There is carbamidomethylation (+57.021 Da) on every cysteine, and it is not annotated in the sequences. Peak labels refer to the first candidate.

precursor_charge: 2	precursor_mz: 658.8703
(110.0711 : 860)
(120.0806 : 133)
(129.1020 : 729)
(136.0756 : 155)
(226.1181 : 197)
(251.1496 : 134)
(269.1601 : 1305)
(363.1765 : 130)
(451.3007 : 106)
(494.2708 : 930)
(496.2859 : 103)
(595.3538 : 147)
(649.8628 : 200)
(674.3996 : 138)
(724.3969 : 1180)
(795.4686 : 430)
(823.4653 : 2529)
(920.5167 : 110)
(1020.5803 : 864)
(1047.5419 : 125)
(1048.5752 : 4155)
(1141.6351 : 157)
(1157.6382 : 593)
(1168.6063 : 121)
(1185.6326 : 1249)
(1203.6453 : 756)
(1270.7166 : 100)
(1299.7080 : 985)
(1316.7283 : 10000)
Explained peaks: y2 at 269.1601, y4 at 494.2708, y9 at 1047.5419, b4 at 496.2859, b5 at 595.3538, b6 at 724.3969, b7 at 823.4653, b8 at 920.5167, b9 at 1048.5752, b10 at 1185.6326, y2-18 at 251.1496, b10-17 at 1168.6063, a7 at 795.4686, a9 at 1020.5803, a10 at 1157.6382, prec-18^2+ at 649.8628, prec at 1316.7283, PQ internal at 226.1181, PQH internal at 363.1765, imm. H at 110.0711
Best candidate: RLPEVEVPQHL
Certainty: 0.99
Modifications: none; Precursor error: +0.9 ppm; Share of listed intensity explained: 89%; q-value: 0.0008; Residues whose order the peaks leave open: R1-L2, P3-E4

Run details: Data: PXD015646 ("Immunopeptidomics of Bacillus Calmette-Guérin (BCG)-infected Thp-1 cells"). Recorded for this sample: organism: Homo sapiens infected with Mycobacterium bovis BCG; strain: THP-1; material: macrophage-like cells (PMA-differentiated); treatment: infection with BCG-GFP; extract: HLA class I-bound peptides (W6/32 immunoprecipitation); fraction: pooled even HPLC fractions. Peptides analyzed as is, no protease digest. MS used: Orbitrap Fusion Lumos.